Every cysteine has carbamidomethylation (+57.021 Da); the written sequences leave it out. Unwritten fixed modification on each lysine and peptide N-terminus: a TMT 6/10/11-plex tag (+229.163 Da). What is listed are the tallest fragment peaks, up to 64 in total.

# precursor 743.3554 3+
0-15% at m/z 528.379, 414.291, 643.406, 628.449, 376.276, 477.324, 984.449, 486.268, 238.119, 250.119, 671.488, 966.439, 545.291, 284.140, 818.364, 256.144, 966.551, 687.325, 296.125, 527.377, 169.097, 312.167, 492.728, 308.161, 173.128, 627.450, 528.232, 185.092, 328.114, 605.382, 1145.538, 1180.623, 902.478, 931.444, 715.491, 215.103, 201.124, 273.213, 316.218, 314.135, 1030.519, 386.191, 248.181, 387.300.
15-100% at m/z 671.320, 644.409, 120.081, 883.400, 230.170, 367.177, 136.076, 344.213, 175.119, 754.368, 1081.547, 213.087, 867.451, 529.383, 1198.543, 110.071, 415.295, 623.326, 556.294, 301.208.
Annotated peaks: y1 +R (175.119), y5 (687.325), y6 +M (818.364), y7 +I (931.444), y8 +V (1030.519), y9 +D (1145.538), b1 +N (344.213), b3 +PD (556.294), b4 +D (671.320), b6 +PD (883.400), b7 +T (984.449), b9 +VD (1198.543), y4-CH4SO (486.268), y5-CH4SO (623.326), y6-CH4SO (754.368), y7-CH4SO (867.451), y9-CH4SO (1081.547), y10-CH4SO (1180.623), b7-H2O (966.439), a1 (316.218), internal PDT-H2O (296.125), internal PDT (314.135), internal PDD (328.114), internal PDTVD (528.232), Imm-H (110.071), whole tag (230.170)
Rank 1: NPDDPDTVDVIMHM[+15.9949]LDR, probability 98%
Elemental formula: C90[13C]4H151N24[15N]O33S2
Monoisotopic mass: 2227.0452 Da
Error: -0.4 ppm
Share of listed intensity explained: 50%
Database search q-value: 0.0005
Protein: Filaggrin-2 (FLG2, Q5D862)
Position in protein: 47-63
Protein's organism: Homo sapiens
Measured neutral mass: 2227.044 Da
Residues the ladder does not order: P2-D3, P5-D6, H13-D16

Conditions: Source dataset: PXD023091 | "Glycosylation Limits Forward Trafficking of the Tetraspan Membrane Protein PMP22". Biological source: Homo sapiens. The sample: strain: HEK293; material: cell lysate; treatment: anti-myc co-immunoprecipitation (PMP22 bait); extract: anti-myc immunoprecipitate; method: TMT 6-plex, MudPIT LC-MS/MS. Proteolysis: trypsin. Peptides were fragmented with HCD.